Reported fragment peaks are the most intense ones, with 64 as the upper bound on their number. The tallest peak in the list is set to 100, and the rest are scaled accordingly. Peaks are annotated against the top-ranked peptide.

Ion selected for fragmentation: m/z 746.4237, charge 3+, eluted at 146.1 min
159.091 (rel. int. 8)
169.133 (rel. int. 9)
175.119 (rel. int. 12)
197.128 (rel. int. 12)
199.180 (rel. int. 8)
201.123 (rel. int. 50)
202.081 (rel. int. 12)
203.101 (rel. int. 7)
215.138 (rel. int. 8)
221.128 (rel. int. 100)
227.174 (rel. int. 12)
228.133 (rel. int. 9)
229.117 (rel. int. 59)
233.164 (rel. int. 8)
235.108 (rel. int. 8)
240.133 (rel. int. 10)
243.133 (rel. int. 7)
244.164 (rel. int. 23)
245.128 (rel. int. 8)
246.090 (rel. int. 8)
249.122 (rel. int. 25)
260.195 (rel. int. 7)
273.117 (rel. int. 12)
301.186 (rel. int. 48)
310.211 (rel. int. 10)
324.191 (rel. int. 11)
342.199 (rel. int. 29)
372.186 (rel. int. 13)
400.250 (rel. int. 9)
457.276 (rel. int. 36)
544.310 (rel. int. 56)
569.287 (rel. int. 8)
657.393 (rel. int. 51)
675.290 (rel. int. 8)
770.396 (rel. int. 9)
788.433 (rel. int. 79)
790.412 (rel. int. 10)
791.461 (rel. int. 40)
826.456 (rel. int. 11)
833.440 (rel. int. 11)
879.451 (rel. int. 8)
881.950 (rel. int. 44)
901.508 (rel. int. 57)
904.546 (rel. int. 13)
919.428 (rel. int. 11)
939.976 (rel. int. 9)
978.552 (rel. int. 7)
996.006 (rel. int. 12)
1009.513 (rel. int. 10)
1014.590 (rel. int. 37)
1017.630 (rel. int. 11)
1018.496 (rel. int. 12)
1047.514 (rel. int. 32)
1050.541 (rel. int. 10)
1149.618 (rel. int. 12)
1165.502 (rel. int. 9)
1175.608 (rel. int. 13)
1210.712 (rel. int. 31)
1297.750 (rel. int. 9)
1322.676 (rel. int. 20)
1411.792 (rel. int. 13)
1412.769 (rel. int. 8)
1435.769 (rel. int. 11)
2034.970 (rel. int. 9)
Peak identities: internal-PV-CO (169.133), internal-PV (197.128), internal-IL-CO (199.180), a2 (201.123), internal-NS (202.081), internal-IL (227.174), internal-GAV (228.133), b2 (229.117), y2 (244.164), internal-SGGA (273.117), y3 (301.186), internal-PVL (310.211), b3-H2O (324.191), b3 (342.199), internal-AVNS (372.186), y4 (400.250), y5 (457.276), y6 (544.310), y7 (657.393), y8 (788.433), y16^2 (791.461), b9 (826.456), y9 (901.508), b11-H2O (1009.513), y10 (1014.590), y12 (1210.712), y13 (1297.750), y14 (1411.792)
Leading candidate: EVILSGGAVNSPVLLMLSGVGPK (0.99)
Elemental formula: C100H173N25O30S
Error: -0.4 ppm
Explained intensity: 60%
Cleavages seen: 15 of 22
Observed mass: 2236.249 Da
Order taken from the database: E1-V2, L4-G7, A8-V9, P12-V13, P22-K23

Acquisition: The biological material was derived from Mytilus edulis. Proteins were subjected to digestion with trypsin. MS/MS acquired on Q Exactive.